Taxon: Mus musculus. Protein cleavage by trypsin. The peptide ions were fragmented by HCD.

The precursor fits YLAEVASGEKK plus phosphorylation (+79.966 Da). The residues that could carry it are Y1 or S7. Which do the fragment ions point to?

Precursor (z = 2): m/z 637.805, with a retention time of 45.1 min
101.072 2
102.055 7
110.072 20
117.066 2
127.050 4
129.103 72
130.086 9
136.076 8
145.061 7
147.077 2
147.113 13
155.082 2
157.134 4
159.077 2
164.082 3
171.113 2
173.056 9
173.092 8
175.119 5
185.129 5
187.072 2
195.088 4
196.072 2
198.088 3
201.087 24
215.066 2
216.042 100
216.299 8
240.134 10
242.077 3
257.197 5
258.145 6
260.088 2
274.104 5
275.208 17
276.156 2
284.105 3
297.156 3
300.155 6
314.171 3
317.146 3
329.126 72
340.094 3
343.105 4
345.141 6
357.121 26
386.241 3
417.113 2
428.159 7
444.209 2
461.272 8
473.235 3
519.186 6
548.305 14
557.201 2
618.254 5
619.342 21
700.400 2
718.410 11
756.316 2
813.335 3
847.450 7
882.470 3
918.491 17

The site is Y1: Y(ph)LAEVASGEKK. Putting the modification on Y1 matches b2 at 357.121, y6 at 619.342 and y9 at 918.491; putting it on S7 does not.

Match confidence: very high, 98%
Fragment assignments:
a1	216.04
y1-H2O	129.10
a2	329.13
b2	357.12
internal AE	201.09
y6	619.34
y2	275.21
y9	918.49
y5	548.31
y1	147.11
y7	718.41
internal EK-H2O	240.13
y1-NH3	130.09
y4	461.27
immonium Y	136.08
internal AE-CO	173.09
b3	428.16
internal SG	145.06
immonium E	102.06
y8	847.45
internal ASGE	345.14
internal AEV	300.16
internal EK	258.15
y2-H2O	257.20
internal LA	185.13
internal SGE	274.10
internal LA-CO	157.13
internal SG-H2O	127.05
internal LAE	314.17
y3-H2O	386.24
internal VA	171.11
y7-H2O	700.40
internal GE	187.07
internal SG-CO	117.07
internal AS	159.08
b4	557.20